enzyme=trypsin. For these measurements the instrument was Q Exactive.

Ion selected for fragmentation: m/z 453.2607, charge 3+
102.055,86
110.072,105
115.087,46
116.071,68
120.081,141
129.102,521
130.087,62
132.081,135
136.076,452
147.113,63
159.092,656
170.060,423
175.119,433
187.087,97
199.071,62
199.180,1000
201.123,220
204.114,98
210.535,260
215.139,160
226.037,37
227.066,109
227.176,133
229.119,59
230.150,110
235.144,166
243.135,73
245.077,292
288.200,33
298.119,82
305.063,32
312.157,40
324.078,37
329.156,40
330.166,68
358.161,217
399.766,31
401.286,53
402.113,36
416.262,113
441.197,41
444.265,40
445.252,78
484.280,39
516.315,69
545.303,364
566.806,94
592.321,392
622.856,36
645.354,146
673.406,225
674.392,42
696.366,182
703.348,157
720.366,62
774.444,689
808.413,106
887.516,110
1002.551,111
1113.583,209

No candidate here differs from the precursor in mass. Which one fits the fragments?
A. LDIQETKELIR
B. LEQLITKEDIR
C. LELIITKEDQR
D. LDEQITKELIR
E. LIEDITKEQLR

Candidate E, LIEDITKEQLR.

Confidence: confident, 99%
Peak annotations: 102.055 = imm E, 175.119 = y1, 199.180 = a2, 227.176 = b2, 288.200 = y2, 312.157 = internal DIT-H2O, 330.166 = internal DIT, 358.161 = internal IED, 416.262 = y3, 444.265 = y7 2+, 545.303 = y4, 592.321 = b10 2+, 622.856 = y10 2+, 673.406 = y5, 774.444 = y6, 887.516 = y7, 1002.551 = y8, 1113.583 = y9-H2O